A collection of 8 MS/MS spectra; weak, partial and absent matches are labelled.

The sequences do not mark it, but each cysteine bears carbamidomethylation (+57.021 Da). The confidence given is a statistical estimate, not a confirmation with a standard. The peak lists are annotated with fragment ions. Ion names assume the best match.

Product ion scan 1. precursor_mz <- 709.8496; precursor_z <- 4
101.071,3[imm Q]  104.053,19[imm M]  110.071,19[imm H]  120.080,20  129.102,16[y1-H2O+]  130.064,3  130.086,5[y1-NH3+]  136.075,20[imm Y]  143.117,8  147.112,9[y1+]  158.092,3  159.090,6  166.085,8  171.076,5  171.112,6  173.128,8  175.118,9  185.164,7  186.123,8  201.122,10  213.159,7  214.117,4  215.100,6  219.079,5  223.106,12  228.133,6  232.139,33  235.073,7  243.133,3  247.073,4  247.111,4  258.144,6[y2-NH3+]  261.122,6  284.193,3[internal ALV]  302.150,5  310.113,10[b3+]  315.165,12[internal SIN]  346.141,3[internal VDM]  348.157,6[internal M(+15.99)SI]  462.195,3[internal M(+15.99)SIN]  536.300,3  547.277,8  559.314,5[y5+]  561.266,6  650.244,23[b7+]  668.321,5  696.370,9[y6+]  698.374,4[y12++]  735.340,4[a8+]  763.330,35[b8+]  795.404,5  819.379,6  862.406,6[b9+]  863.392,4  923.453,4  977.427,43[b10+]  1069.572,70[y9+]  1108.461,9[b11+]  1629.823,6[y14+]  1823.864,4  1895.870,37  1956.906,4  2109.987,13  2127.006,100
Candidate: DGHPDGALVDMVM(+15.99)SINVPYLHNAVQK - good
Error: +0.3 ppm | Intensity explained: 47% | Bonds covered: 12 of 25 | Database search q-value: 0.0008 | Order not fixed by the main ion series: D1-H3, P4-A7, M13-S14, I15-V17, P18-L20, N22-Q25

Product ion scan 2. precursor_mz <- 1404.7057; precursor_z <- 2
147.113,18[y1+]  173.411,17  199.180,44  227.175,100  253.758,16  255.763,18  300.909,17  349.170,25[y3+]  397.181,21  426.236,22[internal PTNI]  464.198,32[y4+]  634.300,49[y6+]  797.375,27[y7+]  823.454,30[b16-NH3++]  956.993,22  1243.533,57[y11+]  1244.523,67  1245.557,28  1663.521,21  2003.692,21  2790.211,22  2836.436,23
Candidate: VLIATGGRSVWPTNIPGYEYGIDSDK - tentative

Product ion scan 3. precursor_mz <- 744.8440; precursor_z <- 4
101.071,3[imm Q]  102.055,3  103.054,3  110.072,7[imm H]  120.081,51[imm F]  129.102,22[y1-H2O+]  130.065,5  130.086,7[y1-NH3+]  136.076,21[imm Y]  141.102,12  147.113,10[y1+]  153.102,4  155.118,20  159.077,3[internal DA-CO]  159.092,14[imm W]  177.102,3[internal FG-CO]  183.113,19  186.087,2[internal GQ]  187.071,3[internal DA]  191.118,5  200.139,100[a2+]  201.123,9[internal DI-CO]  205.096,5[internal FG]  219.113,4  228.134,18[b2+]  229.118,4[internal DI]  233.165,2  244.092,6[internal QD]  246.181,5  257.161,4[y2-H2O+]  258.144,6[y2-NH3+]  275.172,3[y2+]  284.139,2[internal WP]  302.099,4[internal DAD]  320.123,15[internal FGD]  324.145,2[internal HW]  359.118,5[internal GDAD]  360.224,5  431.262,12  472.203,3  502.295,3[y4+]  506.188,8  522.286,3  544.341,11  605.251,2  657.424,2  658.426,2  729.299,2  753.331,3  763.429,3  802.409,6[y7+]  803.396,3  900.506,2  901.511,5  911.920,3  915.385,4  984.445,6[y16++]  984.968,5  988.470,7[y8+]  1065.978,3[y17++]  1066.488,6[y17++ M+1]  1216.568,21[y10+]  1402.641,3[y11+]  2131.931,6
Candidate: NIFGDADIYFGSHHWPMWGQDNIQK - good
Error: +0.7 ppm | Intensity explained: 70% | Bonds covered: 10 of 24 | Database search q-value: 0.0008 | Order not fixed by the main ion series: N1-I2, F3-I8, F10-H14, P16-M17, G19-D21, N22-I23

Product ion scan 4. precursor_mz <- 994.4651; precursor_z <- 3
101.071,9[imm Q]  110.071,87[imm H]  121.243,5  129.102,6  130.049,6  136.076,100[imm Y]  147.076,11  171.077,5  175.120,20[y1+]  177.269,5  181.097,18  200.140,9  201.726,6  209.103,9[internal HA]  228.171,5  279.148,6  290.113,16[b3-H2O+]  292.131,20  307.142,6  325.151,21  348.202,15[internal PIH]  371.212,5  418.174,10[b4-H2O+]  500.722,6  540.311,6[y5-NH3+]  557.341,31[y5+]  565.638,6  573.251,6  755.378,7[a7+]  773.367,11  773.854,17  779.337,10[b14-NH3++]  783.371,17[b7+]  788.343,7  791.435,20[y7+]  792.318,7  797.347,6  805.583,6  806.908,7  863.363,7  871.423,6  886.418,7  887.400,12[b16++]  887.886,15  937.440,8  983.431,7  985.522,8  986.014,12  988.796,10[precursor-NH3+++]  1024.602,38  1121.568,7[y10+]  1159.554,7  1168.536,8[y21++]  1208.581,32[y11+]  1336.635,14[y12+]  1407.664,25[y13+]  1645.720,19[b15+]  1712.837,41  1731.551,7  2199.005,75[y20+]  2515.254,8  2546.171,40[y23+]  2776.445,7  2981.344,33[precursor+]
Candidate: GSYQPIHPNDDVNHAQSTNDSFPTAIR - good
Error: +1.2 ppm | Intensity explained: 62% | Bonds covered: 10 of 26 | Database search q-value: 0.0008 | Order not fixed by the main ion series: G1-Q4, P5-I6, P8-H14, T18-D20, S21-F22, P23-I26

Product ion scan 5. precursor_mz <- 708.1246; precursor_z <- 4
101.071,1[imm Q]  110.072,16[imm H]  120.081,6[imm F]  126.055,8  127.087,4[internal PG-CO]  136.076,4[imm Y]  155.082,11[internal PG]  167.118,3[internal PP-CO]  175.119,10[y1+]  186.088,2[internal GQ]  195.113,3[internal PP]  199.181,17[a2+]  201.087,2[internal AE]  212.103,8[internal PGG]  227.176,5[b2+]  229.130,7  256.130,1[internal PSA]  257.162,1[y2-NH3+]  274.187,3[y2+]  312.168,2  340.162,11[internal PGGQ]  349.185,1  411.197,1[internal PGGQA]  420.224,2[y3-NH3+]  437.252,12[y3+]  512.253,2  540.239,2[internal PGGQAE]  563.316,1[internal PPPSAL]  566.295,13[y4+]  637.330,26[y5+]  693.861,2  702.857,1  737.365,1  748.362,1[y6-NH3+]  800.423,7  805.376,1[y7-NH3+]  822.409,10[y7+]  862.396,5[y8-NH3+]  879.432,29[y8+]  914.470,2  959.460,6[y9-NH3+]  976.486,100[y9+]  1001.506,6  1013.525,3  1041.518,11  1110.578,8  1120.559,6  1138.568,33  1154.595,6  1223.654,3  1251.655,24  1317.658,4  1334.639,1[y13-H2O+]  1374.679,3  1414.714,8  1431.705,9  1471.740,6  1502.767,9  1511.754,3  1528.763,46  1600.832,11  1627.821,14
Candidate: LIPPPSALFGFSHLYGGVPGGQAEYVR - good
Error: +1.5 ppm | Intensity explained: 56% | Bonds covered: 9 of 26 | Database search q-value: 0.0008 | Order not fixed by the main ion series: P3-V18, G21-Q22

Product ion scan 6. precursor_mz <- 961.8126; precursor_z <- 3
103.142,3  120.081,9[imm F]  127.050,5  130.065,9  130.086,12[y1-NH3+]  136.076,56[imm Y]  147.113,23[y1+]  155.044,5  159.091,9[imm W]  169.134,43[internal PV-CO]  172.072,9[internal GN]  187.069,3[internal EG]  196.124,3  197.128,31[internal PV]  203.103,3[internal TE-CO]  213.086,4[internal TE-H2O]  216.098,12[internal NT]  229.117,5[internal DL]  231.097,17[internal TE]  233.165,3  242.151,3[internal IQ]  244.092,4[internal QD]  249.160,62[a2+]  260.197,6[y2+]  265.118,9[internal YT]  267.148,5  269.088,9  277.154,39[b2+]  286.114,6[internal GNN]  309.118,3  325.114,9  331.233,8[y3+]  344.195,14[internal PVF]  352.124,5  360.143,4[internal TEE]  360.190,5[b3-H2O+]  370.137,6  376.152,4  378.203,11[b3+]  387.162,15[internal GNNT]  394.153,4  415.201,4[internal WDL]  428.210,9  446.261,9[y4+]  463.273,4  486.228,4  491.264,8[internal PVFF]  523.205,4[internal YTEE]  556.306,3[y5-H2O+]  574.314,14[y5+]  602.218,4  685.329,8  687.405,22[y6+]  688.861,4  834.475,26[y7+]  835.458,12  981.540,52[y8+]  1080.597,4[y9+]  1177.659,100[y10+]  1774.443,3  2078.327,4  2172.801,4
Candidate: IYTEEGNWDLVGNNTPVFFIQDAIK - firm
Error: +1.1 ppm | Intensity explained: 84% | Bonds covered: 12 of 24 | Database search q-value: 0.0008 | Order not fixed by the main ion series: I1-Y2, E4-T15

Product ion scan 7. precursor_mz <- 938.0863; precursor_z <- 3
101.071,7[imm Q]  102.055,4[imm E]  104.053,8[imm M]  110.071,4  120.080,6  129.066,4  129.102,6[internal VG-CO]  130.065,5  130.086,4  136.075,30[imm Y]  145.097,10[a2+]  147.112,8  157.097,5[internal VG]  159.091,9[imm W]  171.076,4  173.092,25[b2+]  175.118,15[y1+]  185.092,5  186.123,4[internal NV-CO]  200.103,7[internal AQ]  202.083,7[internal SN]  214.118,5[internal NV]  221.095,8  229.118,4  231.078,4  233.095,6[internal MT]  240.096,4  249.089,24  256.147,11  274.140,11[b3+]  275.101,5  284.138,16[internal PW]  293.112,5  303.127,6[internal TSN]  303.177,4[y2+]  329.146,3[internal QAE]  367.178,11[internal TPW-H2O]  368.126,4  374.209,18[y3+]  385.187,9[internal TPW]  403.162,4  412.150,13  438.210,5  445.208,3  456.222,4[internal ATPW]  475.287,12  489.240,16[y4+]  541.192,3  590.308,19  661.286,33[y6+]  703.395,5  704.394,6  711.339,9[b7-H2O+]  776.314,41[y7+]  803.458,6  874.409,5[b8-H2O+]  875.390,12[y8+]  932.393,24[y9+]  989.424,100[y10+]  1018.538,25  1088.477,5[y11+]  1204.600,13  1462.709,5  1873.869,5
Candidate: TATPWTAYAQAEMTSNVGGVDGDDAQR - good
Error: -1.3 ppm | Intensity explained: 67% | Bonds covered: 12 of 26 | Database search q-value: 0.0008 | Order not fixed by the main ion series: T1-A2, P4-N16, G22-D23

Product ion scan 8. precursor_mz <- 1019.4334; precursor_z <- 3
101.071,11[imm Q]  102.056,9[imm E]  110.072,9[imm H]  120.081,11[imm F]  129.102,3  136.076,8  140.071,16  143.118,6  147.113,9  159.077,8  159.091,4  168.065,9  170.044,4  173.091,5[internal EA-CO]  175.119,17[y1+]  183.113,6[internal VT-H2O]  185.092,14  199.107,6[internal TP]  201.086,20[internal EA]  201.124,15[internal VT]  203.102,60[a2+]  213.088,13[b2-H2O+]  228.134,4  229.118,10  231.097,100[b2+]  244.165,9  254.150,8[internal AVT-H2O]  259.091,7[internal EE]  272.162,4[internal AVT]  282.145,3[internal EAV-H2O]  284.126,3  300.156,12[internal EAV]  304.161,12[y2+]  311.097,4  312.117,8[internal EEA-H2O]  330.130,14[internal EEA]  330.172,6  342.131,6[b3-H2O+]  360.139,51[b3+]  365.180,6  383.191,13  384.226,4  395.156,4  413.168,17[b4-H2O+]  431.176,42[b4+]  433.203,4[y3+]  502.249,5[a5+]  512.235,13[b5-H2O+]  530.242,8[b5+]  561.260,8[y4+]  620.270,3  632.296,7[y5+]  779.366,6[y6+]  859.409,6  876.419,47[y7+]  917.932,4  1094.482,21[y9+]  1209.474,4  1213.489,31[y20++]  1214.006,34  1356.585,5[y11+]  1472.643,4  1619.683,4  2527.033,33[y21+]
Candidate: TEEAVTPENNSEHFDFDSMPFAQEER - firm
Error: +0.2 ppm | Intensity explained: 76% | Bonds covered: 14 of 25 | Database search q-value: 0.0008 | Order not fixed by the main ion series: T1-E2, P7-D15, F16-D17, S18-M19

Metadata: Proteins were subjected to digestion with trypsin. The spectra were recorded on Q Exactive. Note that fragments of known charge are reported as if singly charged.